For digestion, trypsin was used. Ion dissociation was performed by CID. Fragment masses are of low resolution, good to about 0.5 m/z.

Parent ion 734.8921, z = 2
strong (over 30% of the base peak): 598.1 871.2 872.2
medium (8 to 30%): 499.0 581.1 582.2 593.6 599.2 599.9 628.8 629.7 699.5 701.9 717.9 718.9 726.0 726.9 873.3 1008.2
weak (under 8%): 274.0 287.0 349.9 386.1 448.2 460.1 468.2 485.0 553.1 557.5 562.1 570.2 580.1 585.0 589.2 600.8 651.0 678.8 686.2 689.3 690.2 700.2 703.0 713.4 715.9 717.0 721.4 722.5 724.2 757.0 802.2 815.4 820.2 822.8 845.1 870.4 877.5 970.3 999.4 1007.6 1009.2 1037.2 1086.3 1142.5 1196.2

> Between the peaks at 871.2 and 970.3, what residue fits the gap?
The spacing comes out at 99.1. That corresponds to valine (V), residue mass 99.1.

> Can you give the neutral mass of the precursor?
1467.770 Da, found by subtracting 1.00728 from the m/z and multiplying the difference by 2.

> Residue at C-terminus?
Arginine, i.e. R.

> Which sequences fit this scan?
1) IVNGDVPSNLADVR - 0.99

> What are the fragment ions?
274.0 (y2) | 460.1 (y4) | 499.0 (b5) | 570.2 (a6) | 580.1 (b6-H2O) | 581.1 (b6-NH3) | 582.2 (b6-NH3 13C) | 598.1 (b6) | 599.2 (b6 13C) | 628.8 (y12^2) | 726.0 (precursor-H2O^2) | 871.2 (y8) | 872.2 (y8 13C) | 970.3 (y9) | 1142.5 (y11)

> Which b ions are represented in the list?
b5 and b6.

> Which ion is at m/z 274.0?
Ion y2 is the peak at m/z 274.0: the last 2 residues (VR), charge 1+.

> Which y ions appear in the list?
y2, y4, y8, y9, y11 and y12.

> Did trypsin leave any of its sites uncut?
None present.